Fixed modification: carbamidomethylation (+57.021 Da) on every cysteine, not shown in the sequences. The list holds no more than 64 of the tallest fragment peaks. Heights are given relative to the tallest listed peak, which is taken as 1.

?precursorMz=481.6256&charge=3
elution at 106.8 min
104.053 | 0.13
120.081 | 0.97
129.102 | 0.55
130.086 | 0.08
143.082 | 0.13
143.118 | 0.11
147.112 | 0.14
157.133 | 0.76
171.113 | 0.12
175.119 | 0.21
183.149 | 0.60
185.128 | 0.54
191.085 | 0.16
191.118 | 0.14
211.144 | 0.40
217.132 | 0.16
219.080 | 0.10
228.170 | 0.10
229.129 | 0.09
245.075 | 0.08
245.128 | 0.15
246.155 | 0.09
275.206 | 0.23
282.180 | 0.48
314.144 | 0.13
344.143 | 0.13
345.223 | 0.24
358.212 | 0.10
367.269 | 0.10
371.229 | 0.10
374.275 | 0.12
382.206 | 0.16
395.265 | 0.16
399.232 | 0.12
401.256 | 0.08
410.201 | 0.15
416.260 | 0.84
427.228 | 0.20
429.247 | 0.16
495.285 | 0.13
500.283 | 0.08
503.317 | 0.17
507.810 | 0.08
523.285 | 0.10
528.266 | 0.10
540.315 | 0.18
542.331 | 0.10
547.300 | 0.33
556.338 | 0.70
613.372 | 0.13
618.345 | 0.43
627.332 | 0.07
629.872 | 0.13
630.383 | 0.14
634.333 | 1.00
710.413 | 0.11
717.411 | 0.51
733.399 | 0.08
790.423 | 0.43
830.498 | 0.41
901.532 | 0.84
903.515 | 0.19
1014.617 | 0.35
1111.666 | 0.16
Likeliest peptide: LAFPLAIVDEVKK
How sure: almost certain, 99%
Alternatives: -
Error: +0.4 ppm; Backbone bonds with an ion: 11 of 12; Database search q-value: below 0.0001; Protein match: NADH-dependent flavin oxidoreductase (BATR1942_10410, A0ABN3ZAP5); Position in protein: 199-211; Observed mass: 1441.855 Da; Stretches of unproven order: L1-A2
Assigned peaks: 120.081 [Imm-F], 129.102 [y1-18], 130.086 [y1-17], 147.112 [y1], 157.133 [a2], 183.149 [internal PL-28], 185.128 [b2], 211.144 [internal PL], 217.132 [internal FP-28], 228.170 [internal VK], 245.075 [internal DE], 245.128 [internal FP], 275.206 [y2], 282.180 [internal PLA], 344.143 [internal VDE], 358.212 [internal FPL], 371.229 [y10(3+)], 374.275 [y3], 395.265 [internal PLAI], 401.256 [a4], 429.247 [b4], 503.317 [y4], 507.810 [y9(2+)], 542.331 [b5], 556.338 [y10(2+)], 613.372 [b6], 618.345 [y5], 629.872 [y11(2+)], 717.411 [y6], 830.498 [y7], 901.532 [y8], 1014.617 [y9], 1111.666 [y10]
Probable second peptide in the scan: LGANAILGVSMAVAR, charge 3, m/z 481.61; its peaks: 171.113 [b2], 175.119 [y1], 246.155 [y2], 345.223 [y3], 416.260 [y4], 427.228 [b5], 540.315 [b6], 547.300 [y5], 634.333 [y6], 710.413 [b8], 733.399 [y7], 790.423 [y8]

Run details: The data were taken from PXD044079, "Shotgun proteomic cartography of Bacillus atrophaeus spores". This sample is of Bacillus atrophaeus ATCC 9372 origin. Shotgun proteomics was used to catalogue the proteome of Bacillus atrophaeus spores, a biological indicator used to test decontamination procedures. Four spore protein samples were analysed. Sample details: strain: ATCC 9372; material: spores; extract: SDS-PAGE single band, trypsin digest. The proteins had been digested by trypsin. The instrument used was Q Exactive HF.